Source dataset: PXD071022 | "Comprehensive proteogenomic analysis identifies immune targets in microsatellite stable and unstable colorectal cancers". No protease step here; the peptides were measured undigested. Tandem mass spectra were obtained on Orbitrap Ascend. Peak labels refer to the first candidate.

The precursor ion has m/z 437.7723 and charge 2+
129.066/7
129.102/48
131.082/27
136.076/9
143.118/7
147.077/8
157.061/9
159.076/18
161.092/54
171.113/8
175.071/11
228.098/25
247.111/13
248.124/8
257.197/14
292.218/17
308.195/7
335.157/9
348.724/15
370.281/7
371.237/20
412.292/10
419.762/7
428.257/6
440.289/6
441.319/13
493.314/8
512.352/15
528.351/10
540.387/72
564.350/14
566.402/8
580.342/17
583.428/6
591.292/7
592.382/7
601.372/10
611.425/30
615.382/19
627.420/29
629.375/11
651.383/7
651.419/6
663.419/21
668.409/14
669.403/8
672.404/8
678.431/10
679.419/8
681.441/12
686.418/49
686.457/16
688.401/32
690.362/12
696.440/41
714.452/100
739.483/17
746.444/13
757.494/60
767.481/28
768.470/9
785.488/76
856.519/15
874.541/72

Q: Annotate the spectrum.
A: 161.092 [y2] | 248.124 [y3] | 257.197 [b2] | 335.157 [y4] | 348.724 [b7-18^2] | 370.281 [b3] | 412.292 [int KLAV] | 441.319 [b4] | 540.387 [b5] | 627.420 [b6] | 686.457 [a7] | 696.440 [b7-18] | 714.452 [b7] | 746.444 [y8] | 757.494 [a8] | 767.481 [b8-18] | 768.470 [b8-17] | 785.488 [b8] | 874.541 [precursor]

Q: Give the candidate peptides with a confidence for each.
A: KKLAVSSAA
Posterior probability: 99%

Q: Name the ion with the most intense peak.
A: You are looking at b7 at m/z 714.452, which corresponds to the first 7 residues (KKLAVSS), charge 1+.

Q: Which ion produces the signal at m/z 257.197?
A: It is b2 at m/z 257.197: the first 2 residues (KK), charge 1+.

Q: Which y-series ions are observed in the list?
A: y2, y3, y4 and y8.